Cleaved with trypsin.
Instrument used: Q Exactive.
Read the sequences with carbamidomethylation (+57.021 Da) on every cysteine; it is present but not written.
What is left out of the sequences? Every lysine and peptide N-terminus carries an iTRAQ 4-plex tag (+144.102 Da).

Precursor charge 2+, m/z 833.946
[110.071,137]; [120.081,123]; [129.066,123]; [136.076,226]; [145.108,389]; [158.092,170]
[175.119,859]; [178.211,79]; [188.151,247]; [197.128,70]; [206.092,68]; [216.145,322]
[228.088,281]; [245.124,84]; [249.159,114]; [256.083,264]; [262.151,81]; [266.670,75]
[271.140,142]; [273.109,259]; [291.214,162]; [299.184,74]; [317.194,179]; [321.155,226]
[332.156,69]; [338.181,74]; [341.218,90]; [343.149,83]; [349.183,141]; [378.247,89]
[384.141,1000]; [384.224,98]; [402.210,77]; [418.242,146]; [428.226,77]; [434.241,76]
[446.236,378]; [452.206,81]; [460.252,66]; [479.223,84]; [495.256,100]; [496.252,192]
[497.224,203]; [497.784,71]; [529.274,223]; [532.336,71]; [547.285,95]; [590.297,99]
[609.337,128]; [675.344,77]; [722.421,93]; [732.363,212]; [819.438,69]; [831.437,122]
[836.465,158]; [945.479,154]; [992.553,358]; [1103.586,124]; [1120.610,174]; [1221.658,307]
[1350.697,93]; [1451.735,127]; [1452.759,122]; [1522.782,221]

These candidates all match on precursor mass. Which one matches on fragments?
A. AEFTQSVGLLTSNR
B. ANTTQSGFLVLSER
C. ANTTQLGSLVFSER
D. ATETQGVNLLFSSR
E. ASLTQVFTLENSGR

D
Ion matches (b and y): 3 for A, 3 for B, 3 for C, 20 for D and 5 for E.

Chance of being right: 99%
Peaks accounted for: y1 at 175.119, whole tag at 145.108, b3 at 446.236, y9 at 992.553, b1 at 216.145, y11 at 1221.658, a1 at 188.151, b4-18 at 529.274, b6 at 732.363, y4 at 496.252, b2 at 317.194, y10 at 1120.610, y1-17 at 158.092, y7 at 836.465, b8 at 945.479, a3 at 418.242, internal GVN at 271.140, y3 at 349.183, y5 at 609.337, y13 at 1451.735, y10-17 at 1103.586, immonium F at 120.081, b7 at 831.437, internal GVNL at 384.224, b4 at 547.285, y6 at 722.421, y12 at 1350.697, internal NLL at 341.218, y2-17 at 245.124, y4-17 at 479.223, y2 at 262.151, b5 at 675.344, b3-18 at 428.226, b2-18 at 299.184, y7-17 at 819.438, y3-17 at 332.156